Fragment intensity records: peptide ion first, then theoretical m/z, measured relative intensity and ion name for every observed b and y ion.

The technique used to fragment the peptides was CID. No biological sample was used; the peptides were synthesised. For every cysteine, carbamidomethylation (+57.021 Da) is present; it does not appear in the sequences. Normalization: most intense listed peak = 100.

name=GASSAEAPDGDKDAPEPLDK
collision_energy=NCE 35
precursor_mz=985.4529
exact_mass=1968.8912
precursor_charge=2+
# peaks
• 375.224:2 y3+
• 472.277:37 y4+
• 503.210:3 b6+
• 574.247:12 b7+
• 698.372:28 y6+
• 734.352:21 y14++
• 769.409:48 y7+
• 786.326:6 b9+
• 798.873:5 y15++
• 834.392:7 y16++
• 843.348:1 b10+
• 854.887:1 b18++
• 877.908:9 y17++
• 884.436:11 y8+
• 912.400:15 b19++
• 921.424:17 y18++
• 956.942:2 y19++
• 958.375:9 b11+
• 1012.531:18 y9+
• 1086.470:2 b12+
• 1127.558:3 y10+
• 1184.579:45 y11+
• 1201.497:41 b13+
• 1272.534:29 b14+
• 1299.606:6 y12+
• 1369.587:1 b15+
• 1396.659:100 y13+
• 1467.696:26 y14+
• 1498.629:40 b16+
• 1596.739:5 y15+
• 1667.776:1 y16+
• 1708.766:4 b18+
• 1823.793:4 b19+

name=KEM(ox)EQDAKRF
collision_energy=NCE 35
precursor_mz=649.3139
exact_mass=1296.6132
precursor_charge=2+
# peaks
• 322.187:21 y2+
• 521.319:100 y4+
• 534.223:21 b4+
• 566.774:16 b9++
• 585.266:47 y9++
• 636.346:16 y5+
• 764.405:16 y6+
• 777.308:37 b6+
• 893.448:16 y7+
• 976.440:16 b8+
• 1040.483:11 y8+
• 1169.526:11 y9+

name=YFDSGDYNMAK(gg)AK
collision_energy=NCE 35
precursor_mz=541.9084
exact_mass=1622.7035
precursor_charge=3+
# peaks
• 218.150:7 y2+
• 266.166:3 y4++
• 311.139:19 b2+
• 331.686:6 y5++
• 388.708:3 y6++
• 426.166:7 b3+
• 460.288:26 y3+
• 470.239:14 y7++
• 513.198:6 b4+
• 527.753:2 y8++
• 531.325:47 y4+
• 556.264:5 y9++
• 599.780:17 y10++
• 657.293:100 y11++
• 662.365:16 y5+
• 685.246:15 b6+
• 703.788:2 b11++
• 730.827:14 y12++
• 739.306:3 b12++
• 776.408:5 y6+
• 848.310:6 b7+
• 939.472:1 y7+
• 962.353:17 b8+
• 1093.393:3 b9+
• 1164.430:1 b10+

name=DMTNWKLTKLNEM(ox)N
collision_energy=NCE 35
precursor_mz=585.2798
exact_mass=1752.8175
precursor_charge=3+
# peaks
• 247.075:7 b2+
• 280.096:3 y2+
• 348.122:2 b3+
• 409.139:2 y3+
• 445.215:2 b7++
• 462.165:2 b4+
• 489.750:2 y8++
• 495.739:3 b8++
• 523.182:4 y4+
• 553.797:3 y9++
• 559.787:5 b9++
• 616.329:5 b10++
• 636.266:4 y5+
• 646.837:4 y10++
• 648.245:3 b5+
• 673.350:10 b11++
• 703.858:14 y11++
• 737.872:9 b12++
• 754.382:100 y12++
• 764.361:4 y6+
• 776.340:2 b6+
• 811.389:74 b13++
• 865.408:3 y7+
• 889.424:1 b7+
• 990.471:3 b8+

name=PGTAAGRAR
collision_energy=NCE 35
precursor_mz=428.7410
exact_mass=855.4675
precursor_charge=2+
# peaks
• 155.081:11 b2+
• 175.119:17 y1+
• 230.143:6 y4++
• 246.156:6 y2+
• 256.129:11 b3+
• 265.662:3 y5++
• 301.180:6 y6++
• 327.166:6 b4+
• 341.685:11 b8++
• 351.704:100 y7++
• 380.215:23 y8++
• 398.203:23 b5+
• 402.257:9 y3+
• 459.279:11 y4+
• 530.316:11 y5+
• 601.353:20 y6+
• 611.326:6 b7+
• 682.363:11 b8+
• 702.401:6 y7+
• 759.422:3 y8+

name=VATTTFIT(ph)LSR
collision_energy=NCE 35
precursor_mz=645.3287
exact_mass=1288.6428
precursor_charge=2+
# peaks
• 262.151:17 y2+
• 272.160:8 b3+
• 335.170:5 y5++
• 373.208:6 b4+
• 375.235:14 y3+
• 408.704:2 y6++
• 459.228:8 y7++
• 474.256:7 b5+
• 509.752:10 y8++
• 556.249:23 y4+
• 560.276:41 y9++
• 595.794:100 y10++
• 621.324:22 b6+
• 669.333:24 y5+
• 734.408:13 b7+
• 816.402:40 y6+
• 915.422:2 b8+
• 917.449:27 y7+
• 1018.497:14 y8+
• 1028.506:6 b9+
• 1115.538:2 b10+
• 1119.545:14 y9+
• 1190.582:3 y10+

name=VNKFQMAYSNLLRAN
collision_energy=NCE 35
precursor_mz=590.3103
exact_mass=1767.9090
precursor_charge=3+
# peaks
• 204.098:5 y2+
• 214.119:2 b2+
• 293.687:2 y5++
• 342.214:8 b3+
• 350.709:2 y6++
• 360.199:28 y3+
• 374.694:4 b6++
• 394.225:7 y7++
• 410.213:9 b7++
• 473.283:100 y4+
• 475.756:20 y8++
• 489.282:5 b4+
• 491.744:12 b8++
• 511.275:9 y9++
• 535.260:12 b9++
• 576.795:14 y10++
• 617.341:7 b5+
• 640.824:21 y11++
• 648.824:78 b11++
• 700.410:18 y6+
• 705.366:25 b12++
• 714.359:4 y12++
• 748.381:7 b6+
• 778.406:25 y13++
• 783.417:68 b13++
• 787.442:20 y7+
• 819.418:78 b7+
• 835.428:9 y14++
• 950.505:9 y8+
• 982.482:7 b8+
• 1021.543:2 y9+
• 1069.514:2 b9+

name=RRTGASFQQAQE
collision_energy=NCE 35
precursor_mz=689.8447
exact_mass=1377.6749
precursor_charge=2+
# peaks
• 276.119:10 y2+
• 313.210:7 b2+
• 347.156:4 y3+
• 388.712:3 b7++
• 452.741:23 b8++
• 471.279:3 b4+
• 475.215:7 y4+
• 516.770:53 b9++
• 542.316:4 b5+
• 552.289:64 b10++
• 603.273:44 y5+
• 611.794:7 y11++
• 616.318:100 b11++
• 629.348:4 b6+
• 750.342:2 y6+
• 776.416:7 b7+
• 837.374:3 y7+
• 904.475:8 b8+
• 965.432:3 y9+
• 1032.533:3 b9+
• 1066.480:5 y10+
• 1103.570:4 b10+
• 1222.581:11 y11+